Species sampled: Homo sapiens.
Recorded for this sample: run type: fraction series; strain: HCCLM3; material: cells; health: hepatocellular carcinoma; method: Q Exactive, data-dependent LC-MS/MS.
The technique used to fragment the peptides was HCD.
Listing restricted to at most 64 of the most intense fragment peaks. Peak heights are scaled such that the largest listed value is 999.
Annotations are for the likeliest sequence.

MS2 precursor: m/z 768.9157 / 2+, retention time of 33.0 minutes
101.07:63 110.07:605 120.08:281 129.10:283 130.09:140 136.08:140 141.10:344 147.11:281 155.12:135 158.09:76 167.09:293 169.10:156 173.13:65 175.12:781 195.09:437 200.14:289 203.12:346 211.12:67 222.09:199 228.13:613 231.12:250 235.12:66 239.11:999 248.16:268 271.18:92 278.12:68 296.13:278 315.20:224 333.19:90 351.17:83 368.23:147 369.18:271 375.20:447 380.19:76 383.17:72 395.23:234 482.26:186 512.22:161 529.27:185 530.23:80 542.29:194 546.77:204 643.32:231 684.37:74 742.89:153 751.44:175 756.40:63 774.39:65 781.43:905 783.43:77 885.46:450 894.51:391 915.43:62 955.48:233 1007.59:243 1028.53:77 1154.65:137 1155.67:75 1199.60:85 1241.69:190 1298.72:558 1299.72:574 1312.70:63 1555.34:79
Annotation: y1 (175.12), y6 (684.37), y7 (781.43), y8 (894.51), y9 (1007.59), y11 (1241.69), y12 (1298.72), b2 (239.11), b3 (296.13), b4 (383.17), b5 (530.23), b6 (643.32), b7 (756.40), y1-NH3 (158.09), b3-H2O (278.12), b5-H2O (512.22), a2 (211.12), internal HG-CO (167.09), internal HG (195.09), internal PH (235.12), immonium H (110.07), immonium F (120.08), y12 isotope (1299.72)
Putative peptide: THGSFILPHISTAR (almost certain, 99%)
PTMs: none; Molecular formula: C69H109N21O19; Monoisotopic mass: 1535.8209 Da; Precursor mass error: -2.6 ppm; Backbone bonds with an ion: 8 of 13